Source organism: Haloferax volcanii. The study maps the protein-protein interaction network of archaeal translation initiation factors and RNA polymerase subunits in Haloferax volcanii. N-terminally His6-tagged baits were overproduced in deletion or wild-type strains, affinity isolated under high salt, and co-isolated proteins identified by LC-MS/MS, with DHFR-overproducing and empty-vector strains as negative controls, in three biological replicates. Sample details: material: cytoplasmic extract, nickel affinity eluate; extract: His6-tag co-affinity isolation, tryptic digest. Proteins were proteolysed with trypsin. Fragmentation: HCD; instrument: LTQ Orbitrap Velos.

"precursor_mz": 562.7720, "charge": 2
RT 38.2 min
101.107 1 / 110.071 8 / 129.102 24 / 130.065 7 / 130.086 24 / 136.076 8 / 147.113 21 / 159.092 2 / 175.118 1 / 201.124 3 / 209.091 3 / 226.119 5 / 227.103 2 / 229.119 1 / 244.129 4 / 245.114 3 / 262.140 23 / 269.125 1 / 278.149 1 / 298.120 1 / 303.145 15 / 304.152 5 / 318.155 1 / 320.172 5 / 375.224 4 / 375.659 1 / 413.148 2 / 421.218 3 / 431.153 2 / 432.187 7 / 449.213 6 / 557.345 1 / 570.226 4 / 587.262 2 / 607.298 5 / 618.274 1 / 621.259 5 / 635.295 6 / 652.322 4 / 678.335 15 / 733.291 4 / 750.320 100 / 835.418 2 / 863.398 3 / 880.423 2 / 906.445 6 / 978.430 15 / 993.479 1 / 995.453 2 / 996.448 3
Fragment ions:
- y1, 147.113
- y2, 262.140
- y3, 375.224
- b2, 320.172
- b3, 449.213
- b4, 635.295
- b5, 750.320
- b5^2, 375.659
- b6, 863.398
- b7, 978.430
- y1-H2O, 129.102
- y1-NH3, 130.086
- y2-H2O, 244.129
- y2-NH3, 245.114
- b2-NH3, 303.145
- b3-NH3, 432.187
- b5-NH3, 733.291
- a3, 421.218
- a4, 607.298
- internal DI-CO, 201.124
- internal DI, 229.119
- internal EWD-H2O, 413.148
- internal EWD, 431.153
- Imm-K, 101.107
- Imm-Y, 136.076
- Imm-W, 159.092
Peptide call: YREWDIDK (99%)
Precursor mass error: -0.3 ppm; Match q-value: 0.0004; Protein's organism: Haloferax volcanii; Measured neutral mass: 1123.529 Da